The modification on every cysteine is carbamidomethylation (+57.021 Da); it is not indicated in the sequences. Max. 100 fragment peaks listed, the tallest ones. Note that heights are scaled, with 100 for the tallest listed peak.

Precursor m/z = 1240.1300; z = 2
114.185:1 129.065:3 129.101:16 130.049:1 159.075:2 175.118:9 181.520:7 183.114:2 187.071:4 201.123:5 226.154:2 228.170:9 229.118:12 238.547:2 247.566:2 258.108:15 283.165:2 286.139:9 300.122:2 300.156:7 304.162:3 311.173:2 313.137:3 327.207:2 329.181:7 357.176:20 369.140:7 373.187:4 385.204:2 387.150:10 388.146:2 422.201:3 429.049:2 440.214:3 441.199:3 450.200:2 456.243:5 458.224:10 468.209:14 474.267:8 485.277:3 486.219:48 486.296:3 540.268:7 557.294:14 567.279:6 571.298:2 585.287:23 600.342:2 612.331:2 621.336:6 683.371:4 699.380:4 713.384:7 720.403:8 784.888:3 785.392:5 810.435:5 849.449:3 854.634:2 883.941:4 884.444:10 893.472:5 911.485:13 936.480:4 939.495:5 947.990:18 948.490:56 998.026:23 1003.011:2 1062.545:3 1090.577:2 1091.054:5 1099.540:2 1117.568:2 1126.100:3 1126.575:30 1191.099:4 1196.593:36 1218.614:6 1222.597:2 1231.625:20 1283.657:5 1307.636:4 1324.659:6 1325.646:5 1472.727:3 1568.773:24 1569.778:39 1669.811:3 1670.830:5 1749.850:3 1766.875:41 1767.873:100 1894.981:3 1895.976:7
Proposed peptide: VEAGEVKPTPFQPYSEVFGIER, probability 99%
Mods: none | Formula: C114H171N27O35 | Precursor error: +1.0 ppm | Explained intensity: 59% | Bond coverage: 18 of 21 | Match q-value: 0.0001 | Measured neutral mass: 2478.245 Da | Residues the ladder does not order: V1-E2, P10-F11, G19-I20
Annotated peaks:
m/z 129.065: int AG
m/z 159.075: int GE-CO
m/z 175.118: y1
m/z 187.071: int GE
m/z 201.123: a2
m/z 226.154: int KP
m/z 228.170: int VK
m/z 229.118: b2
m/z 258.108: int EAG
m/z 286.139: int GEV
m/z 300.156: b3
m/z 304.162: y2
m/z 329.181: a4
m/z 357.176: b4
m/z 373.187: int PFQ
m/z 387.150: int EAGE
m/z 458.224: a5
m/z 468.209: b5-H2O
m/z 474.267: y4
m/z 486.219: b5
m/z 557.294: a6
m/z 567.279: b6-H2O
m/z 585.287: b6
m/z 621.336: y5
m/z 713.384: b7
m/z 720.403: y6
m/z 784.888: y13^2
m/z 785.392: y13^2 13C
m/z 810.435: b8
m/z 849.449: y7
m/z 883.941: y15^2
m/z 893.472: b9-H2O
m/z 911.485: b9
m/z 936.480: y8
m/z 947.990: y16^2
m/z 1099.540: y9
m/z 1117.568: y20-NH3^2
m/z 1196.593: y10
m/z 1231.625: precursor-NH3^2
m/z 1283.657: b12
m/z 1307.636: y11-NH3
m/z 1324.659: y11
m/z 1568.773: y13
m/z 1569.778: y13 13C
m/z 1669.811: y14
m/z 1749.850: y15-NH3
m/z 1766.875: y15
m/z 1894.981: y16
m/z 1895.976: y16 13C

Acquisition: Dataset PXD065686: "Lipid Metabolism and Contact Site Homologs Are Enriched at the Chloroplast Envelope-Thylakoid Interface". Sample origin: Lathyrus oleraceus. Sample details: material: chloroplast membrane fraction; extract: sucrose gradient membrane fraction, in-gel tryptic digest. The digest was prepared with trypsin. Acquisition instrument: Orbitrap Eclipse.